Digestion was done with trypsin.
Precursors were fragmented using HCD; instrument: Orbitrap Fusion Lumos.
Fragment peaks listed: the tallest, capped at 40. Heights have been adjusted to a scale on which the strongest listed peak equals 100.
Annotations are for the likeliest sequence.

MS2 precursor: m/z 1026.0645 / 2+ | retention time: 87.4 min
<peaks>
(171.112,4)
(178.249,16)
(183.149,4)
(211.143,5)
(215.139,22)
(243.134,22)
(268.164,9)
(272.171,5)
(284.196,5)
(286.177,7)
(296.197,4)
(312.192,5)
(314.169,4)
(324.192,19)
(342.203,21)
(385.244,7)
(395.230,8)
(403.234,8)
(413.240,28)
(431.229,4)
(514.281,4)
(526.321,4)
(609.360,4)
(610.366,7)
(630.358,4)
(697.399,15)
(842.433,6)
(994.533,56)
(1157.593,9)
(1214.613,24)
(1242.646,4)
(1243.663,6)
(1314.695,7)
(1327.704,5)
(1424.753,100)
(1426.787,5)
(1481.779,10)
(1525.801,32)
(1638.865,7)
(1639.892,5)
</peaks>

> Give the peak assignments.
* 272.171 = y2 +PR
* 610.366 = y6
* 697.399 = y7 +S
* 994.533 = y10 +PAE
* 1157.593 = y11 +Y
* 1214.613 = y12 +G
* 1327.704 = y13 +L
* 1424.753 = y14 +P
* 1525.801 = y15 +T
* 243.134 = b2 +EI
* 342.203 = b3 +V
* 413.240 = b4 +A
* 526.321 = b5 +I
* 324.192 = b3-18
* 395.230 = b4-18
* 609.360 = b6-18
* 215.139 = a2
* 385.244 = a4
* 171.112 = internal VA
* 183.149 = internal PL-28
* 211.143 = internal PL
* 268.164 = internal PLG
* 284.196 = internal IVA
* 286.177 = internal AIT
* 312.192 = internal ITP
* 431.229 = internal PLGY

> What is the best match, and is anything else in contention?
EIVAITPLGYPAESPVAAPR
How sure: 99%